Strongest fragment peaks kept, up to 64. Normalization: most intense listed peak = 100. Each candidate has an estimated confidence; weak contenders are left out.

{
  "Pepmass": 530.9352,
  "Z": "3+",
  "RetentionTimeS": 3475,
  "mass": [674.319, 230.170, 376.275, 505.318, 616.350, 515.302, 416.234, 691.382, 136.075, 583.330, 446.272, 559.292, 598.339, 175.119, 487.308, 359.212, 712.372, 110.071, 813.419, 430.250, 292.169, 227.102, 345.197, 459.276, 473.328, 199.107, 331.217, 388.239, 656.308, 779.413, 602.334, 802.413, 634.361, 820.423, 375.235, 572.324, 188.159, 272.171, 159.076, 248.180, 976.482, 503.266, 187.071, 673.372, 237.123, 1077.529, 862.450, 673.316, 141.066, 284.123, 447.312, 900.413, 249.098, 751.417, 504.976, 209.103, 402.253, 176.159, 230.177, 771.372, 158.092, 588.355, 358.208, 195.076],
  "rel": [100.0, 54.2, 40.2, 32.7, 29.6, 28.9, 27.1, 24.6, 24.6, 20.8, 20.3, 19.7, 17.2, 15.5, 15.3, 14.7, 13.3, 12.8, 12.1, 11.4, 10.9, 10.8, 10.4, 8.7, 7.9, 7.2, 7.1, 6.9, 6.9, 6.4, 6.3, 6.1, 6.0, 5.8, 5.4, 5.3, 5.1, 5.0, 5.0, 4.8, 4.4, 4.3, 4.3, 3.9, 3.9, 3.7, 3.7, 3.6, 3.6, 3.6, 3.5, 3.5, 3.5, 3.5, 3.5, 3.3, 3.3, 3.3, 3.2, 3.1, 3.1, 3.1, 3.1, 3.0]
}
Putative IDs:
- [+229.1629]-EAEDPEGEEK[+229.1629] (99%)
Modified residues: a TMT 6/10/11-plex tag on the N-terminus and a TMT 6/10/11-plex tag on K10; Theoretical neutral mass: 1589.7826 Da; Precursor mass error: +0.7 ppm; Intensity explained: 55%; Bond coverage: 9 of 9; From protein: Hepatoma-derived growth factor (HDGF, A0A0B8RSU5); Species: Sus scrofa; Neutral mass: 1589.784 Da; Stretches of unproven order: none
Annotated peaks: EG-CO internal at 159.08, EG internal at 187.07, PE-CO internal at 199.11, PE internal at 227.10, cleaved tag at 230.17, PEG internal at 284.12, a1 at 331.22, b1 at 359.21, y1 at 376.28, a2 at 402.25, b2 at 430.25, y2-H2O at 487.31, y2 at 505.32, b3 at 559.29, y3-H2O at 616.35, y3 at 634.36, b4-H2O at 656.31, y4-H2O at 673.37, b4 at 674.32, y4 at 691.38, b5 at 771.37, y5-H2O at 802.41, y5 at 820.42, b6 at 900.41

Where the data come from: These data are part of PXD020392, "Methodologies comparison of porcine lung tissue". Sample source (organism): Sus scrofa domesticus. Recorded for this sample: material: lung tissue; tmt mix: control and hydrogen sulfide inhalation lung samples; fraction: fraction 4. Enzyme used for proteolysis: trypsin. Spectra from Orbitrap Fusion Lumos, fragmentation method HCD.